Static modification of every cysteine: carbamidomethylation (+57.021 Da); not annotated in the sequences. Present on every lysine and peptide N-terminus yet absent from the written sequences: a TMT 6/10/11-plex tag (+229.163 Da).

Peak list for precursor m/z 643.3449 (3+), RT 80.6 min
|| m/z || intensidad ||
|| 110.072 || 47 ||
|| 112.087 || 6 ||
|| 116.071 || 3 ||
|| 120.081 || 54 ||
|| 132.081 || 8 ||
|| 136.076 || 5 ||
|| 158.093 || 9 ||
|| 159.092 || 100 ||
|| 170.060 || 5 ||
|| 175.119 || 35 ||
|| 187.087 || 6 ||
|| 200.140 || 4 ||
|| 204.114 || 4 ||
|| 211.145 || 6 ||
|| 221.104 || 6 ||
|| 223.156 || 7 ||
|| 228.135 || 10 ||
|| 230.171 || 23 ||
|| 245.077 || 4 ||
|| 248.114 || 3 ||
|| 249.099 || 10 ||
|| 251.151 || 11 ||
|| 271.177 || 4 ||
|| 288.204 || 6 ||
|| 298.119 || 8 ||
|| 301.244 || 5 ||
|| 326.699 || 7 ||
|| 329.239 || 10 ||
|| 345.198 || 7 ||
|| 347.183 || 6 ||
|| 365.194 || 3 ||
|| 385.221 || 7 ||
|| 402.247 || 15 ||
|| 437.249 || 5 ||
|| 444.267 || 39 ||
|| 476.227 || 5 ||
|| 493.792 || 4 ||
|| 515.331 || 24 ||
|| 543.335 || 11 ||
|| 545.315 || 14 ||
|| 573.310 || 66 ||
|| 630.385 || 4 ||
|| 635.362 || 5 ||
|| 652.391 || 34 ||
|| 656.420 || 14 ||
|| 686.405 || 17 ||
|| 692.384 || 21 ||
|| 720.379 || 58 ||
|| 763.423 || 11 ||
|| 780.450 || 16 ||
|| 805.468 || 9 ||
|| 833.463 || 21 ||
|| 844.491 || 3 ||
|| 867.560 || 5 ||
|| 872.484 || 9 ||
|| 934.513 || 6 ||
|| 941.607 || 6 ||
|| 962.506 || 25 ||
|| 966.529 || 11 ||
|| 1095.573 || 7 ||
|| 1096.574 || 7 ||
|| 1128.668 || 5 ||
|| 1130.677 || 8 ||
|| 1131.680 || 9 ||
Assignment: VDEFLEWQHLNIR 99%
Modified residues: only the fixed ones
Elemental formula: C86[13C]4H135N22[15N]O24
Precursor mass error: -1.4 ppm
Explained intensity: 80%
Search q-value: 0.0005
Measured neutral mass: 1927.013 Da
Assigned peaks: imm H 110.072 | imm R-NH3 112.087 | imm F 120.081 | y(1)-NH3 158.093 | imm W 159.092 | y(1) 175.119 | internal-LN-CO 200.140 | internal-HL-CO 223.156 | internal-LN 228.135 | intact tag 230.171 | internal-DE 245.077 | internal-HL 251.151 | y(2)-NH3 271.177 | y(2) 288.204 | a(1) 301.244 | y(5)++ 326.699 | b(1) 329.239 | internal-HLN 365.194 | y(3)-NH3 385.221 | y(3) 402.247 | b(2) 444.267 | y(4) 515.331 | a(3) 545.315 | b(3) 573.310 | y(5)-NH3 635.362 | y(5) 652.391 | a(4) 692.384 | b(4) 720.379 | y(6)-NH3 763.423 | y(6) 780.450 | a(5) 805.468 | b(5) 833.463 | a(6) 934.513 | b(6) 962.506 | y(7) 966.529 | y(8) 1095.573 | y(8) iso1 1096.574

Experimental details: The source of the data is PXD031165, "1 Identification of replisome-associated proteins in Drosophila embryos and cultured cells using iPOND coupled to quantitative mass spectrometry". The biological material was derived from Drosophila melanogaster. Digestion enzyme: trypsin. The technique used to fragment the peptides was HCD.